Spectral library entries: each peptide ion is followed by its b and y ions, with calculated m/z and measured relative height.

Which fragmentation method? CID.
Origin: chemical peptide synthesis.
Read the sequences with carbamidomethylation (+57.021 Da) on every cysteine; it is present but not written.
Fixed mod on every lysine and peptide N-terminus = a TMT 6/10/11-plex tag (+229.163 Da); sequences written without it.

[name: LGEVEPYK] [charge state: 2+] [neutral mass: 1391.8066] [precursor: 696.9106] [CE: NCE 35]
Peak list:
343.25:15 (b1); 376.28:18 (y1); 400.28:7 (b2); 529.32:44 (b3); 539.34:4 (y2);
628.39:28 (b4); 636.39:100 (y3); 757.43:76 (b5); 765.43:23 (y4); 854.48:2 (b6);
864.50:30 (y5); 993.55:6 (y6); 1017.55:8 (b7); 1050.57:31 (y7)

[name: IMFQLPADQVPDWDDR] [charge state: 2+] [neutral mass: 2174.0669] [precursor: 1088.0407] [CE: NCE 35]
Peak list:
343.25:10 (b1); 474.29:18 (b2); 591.25:52 (y4); 621.36:20 (b3); 706.28:3 (y5);
749.42:84 (b4); 803.33:46 (y6); 862.51:93 (b5); 902.40:9 (y7); 916.92:2 (y15^2+);
959.56:2 (b6); 1030.60:59 (b7); 1145.62:85 (b8); 1216.52:4 (y10); 1273.68:21 (b9);
1313.58:100 (y11); 1372.75:44 (b10); 1426.66:23 (y12); 1554.72:4 (y13); 1584.83:28 (b12);
1701.79:11 (y14); 1770.91:2 (b13); 1832.83:15 (y15); 1885.94:9 (b14)

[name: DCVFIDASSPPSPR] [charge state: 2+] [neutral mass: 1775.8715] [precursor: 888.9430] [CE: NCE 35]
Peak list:
272.17:1 (y2); 345.20:10 (b1); 456.26:1 (y4); 505.23:12 (b2); 553.31:22 (y5);
604.30:16 (b3); 640.34:5 (y6); 727.37:6 (y7); 751.36:24 (b4); 798.41:100 (y8);
864.45:15 (b5); 913.44:16 (y9); 979.48:87 (b6); 1026.52:12 (y10); 1050.51:9 (b7);
1137.54:7 (b8); 1173.59:23 (y11); 1224.58:11 (b9); 1272.66:6 (y12); 1432.69:12 (y13);
1505.71:2 (b12); 1602.77:1 (b13)

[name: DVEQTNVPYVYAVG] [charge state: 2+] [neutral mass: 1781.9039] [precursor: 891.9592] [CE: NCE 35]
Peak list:
345.20:6 (b1); 409.21:6 (y4); 701.37:6 (b4); 768.39:44 (y7); 802.41:3 (b5);
867.46:11 (y8); 916.46:6 (b6); 1015.53:100 (b7); 1275.64:6 (b9); 1374.71:14 (b10)

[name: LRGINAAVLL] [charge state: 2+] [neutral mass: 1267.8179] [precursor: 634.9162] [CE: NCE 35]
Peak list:
245.19:3 (y2); 392.26:1 (b5^2+); 427.77:4 (b6^2+); 463.29:33 (b7^2+); 499.36:10 (b2);
512.83:100 (b8^2+); 556.38:2 (b3); 569.37:90 (b9^2+); 854.54:1 (b6); 925.58:11 (b7);
926.58:5 (y9); 1024.65:18 (b8); 1137.73:1 (b9)

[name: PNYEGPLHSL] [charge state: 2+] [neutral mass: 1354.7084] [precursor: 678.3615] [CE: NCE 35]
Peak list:
356.19:12 (y3); 441.27:2 (b2); 566.33:4 (y5); 569.30:100 (b8^2+); 604.33:13 (b3);
612.81:64 (b9^2+); 623.35:14 (y6); 733.37:25 (b4); 752.39:1 (y7); 790.39:15 (b5);
887.45:3 (b6); 915.46:1 (y8); 1000.53:81 (b7); 1137.59:1 (b8)

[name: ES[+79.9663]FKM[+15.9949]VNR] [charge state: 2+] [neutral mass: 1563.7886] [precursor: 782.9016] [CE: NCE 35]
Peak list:
268.14:1 (y4^2+); 289.16:15 (y2); 359.21:88 (b1); 388.23:20 (y3); 446.77:5 (y5^2+);
515.77:4 (b4^2+); 520.30:9 (y6^2+); 526.21:31 (b2); 535.27:33 (y4); 589.29:6 (b5^2+);
603.80:43 (y7^2+); 638.82:4 (b6^2+); 673.28:7 (b3); 695.85:21 (b7^2+); 892.52:31 (y5);
1030.54:29 (b4); 1039.59:100 (y6); 1177.57:11 (b5); 1206.59:56 (y7); 1276.64:21 (b6);
1390.68:16 (b7)

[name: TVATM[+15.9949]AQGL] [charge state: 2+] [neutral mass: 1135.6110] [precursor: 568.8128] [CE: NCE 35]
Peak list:
189.12:8 (y2); 317.18:24 (y3); 331.22:8 (b1); 388.22:20 (y4); 430.29:20 (b2);
501.32:40 (b3); 535.25:16 (y5); 602.37:28 (b4); 636.30:20 (y6); 707.34:12 (y7);
749.41:100 (b5); 806.41:8 (y8); 820.44:60 (b6); 948.50:24 (b7); 1005.52:12 (b8)

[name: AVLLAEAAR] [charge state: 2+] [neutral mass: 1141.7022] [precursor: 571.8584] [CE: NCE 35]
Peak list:
175.12:15 (y1); 246.16:2 (y2); 301.21:42 (b1); 317.19:62 (y3); 372.22:11 (y7^2+);
400.28:38 (b2); 446.24:6 (y4); 513.36:47 (b3); 517.27:20 (y5); 626.44:69 (b4);
630.36:26 (y6); 697.48:55 (b5); 743.44:54 (y7); 826.52:100 (b6); 842.51:51 (y8);
897.56:43 (b7); 968.60:26 (b8)